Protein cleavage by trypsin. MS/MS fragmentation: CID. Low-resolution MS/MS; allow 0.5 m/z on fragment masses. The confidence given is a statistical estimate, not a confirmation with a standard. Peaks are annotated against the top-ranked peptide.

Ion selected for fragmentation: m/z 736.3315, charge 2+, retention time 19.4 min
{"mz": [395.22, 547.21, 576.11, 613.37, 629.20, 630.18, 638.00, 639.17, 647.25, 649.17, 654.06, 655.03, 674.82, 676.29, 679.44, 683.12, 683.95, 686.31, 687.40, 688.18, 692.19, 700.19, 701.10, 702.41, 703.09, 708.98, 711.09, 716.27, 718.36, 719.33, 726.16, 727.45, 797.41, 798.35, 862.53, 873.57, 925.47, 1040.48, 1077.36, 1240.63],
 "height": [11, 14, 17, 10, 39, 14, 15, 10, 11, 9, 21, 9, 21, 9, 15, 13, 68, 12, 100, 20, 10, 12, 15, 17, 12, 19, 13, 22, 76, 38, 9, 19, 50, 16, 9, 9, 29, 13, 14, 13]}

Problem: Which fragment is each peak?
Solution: 395.22: y3, 547.21: b5, 629.20: y5, 630.18: y5 isotope, 683.95: y12-H2O++, 700.19: y6, 727.45: p-H2O++, 797.41: y7, 798.35: y7 isotope, 925.47: y8, 1040.48: y9, 1077.36: b10, 1240.63: b11

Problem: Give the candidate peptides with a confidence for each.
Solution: STQDDQPAPHYGR
ID confidence: high

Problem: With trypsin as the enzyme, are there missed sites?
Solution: It has none.

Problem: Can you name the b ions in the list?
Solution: b5, b10 and b11.